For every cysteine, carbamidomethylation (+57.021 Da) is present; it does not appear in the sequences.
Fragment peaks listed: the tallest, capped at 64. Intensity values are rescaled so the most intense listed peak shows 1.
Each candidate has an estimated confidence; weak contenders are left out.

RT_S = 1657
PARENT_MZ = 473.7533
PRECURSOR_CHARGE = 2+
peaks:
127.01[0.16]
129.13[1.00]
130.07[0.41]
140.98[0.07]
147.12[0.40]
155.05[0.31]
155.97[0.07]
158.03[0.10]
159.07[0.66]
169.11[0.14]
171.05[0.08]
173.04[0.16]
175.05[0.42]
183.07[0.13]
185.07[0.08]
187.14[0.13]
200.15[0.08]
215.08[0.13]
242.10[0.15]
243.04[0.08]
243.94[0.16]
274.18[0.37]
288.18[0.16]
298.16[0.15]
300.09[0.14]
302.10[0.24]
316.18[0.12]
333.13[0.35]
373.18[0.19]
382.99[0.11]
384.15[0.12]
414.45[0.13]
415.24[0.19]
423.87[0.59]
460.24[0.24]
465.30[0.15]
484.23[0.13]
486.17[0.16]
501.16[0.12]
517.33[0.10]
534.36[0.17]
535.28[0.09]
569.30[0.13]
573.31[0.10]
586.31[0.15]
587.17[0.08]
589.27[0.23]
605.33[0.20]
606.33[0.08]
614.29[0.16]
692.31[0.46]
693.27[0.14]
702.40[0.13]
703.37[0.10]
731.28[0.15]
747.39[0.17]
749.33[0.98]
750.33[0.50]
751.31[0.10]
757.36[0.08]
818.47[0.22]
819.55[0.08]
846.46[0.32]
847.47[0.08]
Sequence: KADDALWK (confident)
PTMs: none; Monoisotopic mass: 945.4920 Da; Precursor mass error: +0.1 ppm; Explained intensity: 29%; Backbone bonds with an ion: 6 of 7; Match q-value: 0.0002; Protein match: Uncharacterized protein MSMEG_2731/MSMEI_2664 (MSMEG_2731, A0QVX6); Residues whose order the peaks leave open: none
Interpreted peaks: y1-H2O 129.13, y1 147.12, Imm-W 159.07, b2-NH3 183.07, b2 200.15, b3-NH3 298.16, y2-NH3 316.18, y2 333.13, b5-NH3 484.23, b5 501.16, y4 517.33, b6 614.29, y6 747.39, y7 818.47, y7 13C 819.55

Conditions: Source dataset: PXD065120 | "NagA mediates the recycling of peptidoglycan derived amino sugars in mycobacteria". Derived from Mycolicibacterium smegmatis. Sample conditions: material: whole cells; medium: Middlebrook 7H9; time: mid-exponential phase (OD600 0.8); genotype: nagA deletion mutant. The protein sample was treated with trypsin for digestion. Instrument used: Orbitrap Fusion. Fragments were measured at unit resolution, so match them within 0.5 m/z.